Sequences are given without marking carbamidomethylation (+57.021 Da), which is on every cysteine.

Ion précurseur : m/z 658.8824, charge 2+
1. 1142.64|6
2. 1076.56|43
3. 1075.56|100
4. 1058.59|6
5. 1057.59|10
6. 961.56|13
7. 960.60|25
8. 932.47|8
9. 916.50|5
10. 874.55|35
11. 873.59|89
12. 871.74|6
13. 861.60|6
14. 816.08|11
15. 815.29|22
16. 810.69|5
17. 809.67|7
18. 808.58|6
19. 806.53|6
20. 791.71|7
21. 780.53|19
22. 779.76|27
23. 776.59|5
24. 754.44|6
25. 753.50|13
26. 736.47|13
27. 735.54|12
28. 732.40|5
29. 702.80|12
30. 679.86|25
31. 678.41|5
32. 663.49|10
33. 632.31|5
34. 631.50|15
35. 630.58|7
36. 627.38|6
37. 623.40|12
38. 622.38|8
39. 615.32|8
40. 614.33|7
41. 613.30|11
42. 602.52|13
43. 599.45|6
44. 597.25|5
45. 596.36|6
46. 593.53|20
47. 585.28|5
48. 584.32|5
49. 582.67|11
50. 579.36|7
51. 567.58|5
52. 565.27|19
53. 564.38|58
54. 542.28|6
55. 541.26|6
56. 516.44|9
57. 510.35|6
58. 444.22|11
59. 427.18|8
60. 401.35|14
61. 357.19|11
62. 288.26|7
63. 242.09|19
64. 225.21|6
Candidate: LQDSPLVYLIR (0.99)
PTMs: none
Precursor mass error: +0.2 ppm
Explained intensity: 62%
Bonds covered: 10 of 10
From protein: Post-transcriptional regulator MKT1 N-terminal domain-containing protein (TCDM_05605, V5AYD9)
Protein's organism: Trypanosoma cruzi
Ion assignments:
288.26 → y2
401.35 → y3
564.38 → y4
663.49 → y5
776.59 → y6
873.59 → y7
960.60 → y8
1075.56 → y9
602.52 → y10^2+
242.09 → b2
357.19 → b3
444.22 → b4
541.26 → b5
753.50 → b7
916.50 → b8
1142.64 → b10
1057.59 → y9-H2O
593.53 → y10-H2O^2+
225.21 → b2-NH3
427.18 → b4-NH3
736.47 → b7-NH3
565.27 → y4 iso1
754.44 → b7 iso1
874.55 → y7 iso1
961.56 → y8 iso1
1076.56 → y9 iso1

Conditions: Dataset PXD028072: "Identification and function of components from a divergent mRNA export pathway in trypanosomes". The origin of the sample is Trypanosoma cruzi Dm28c. Conditions of this sample: strain: Dm28c; genotype: wild type. Protein cleavage by trypsin. The instrument in this experiment was LTQ Orbitrap XL ETD. Fragments were measured at unit resolution, so match them within 0.5 m/z.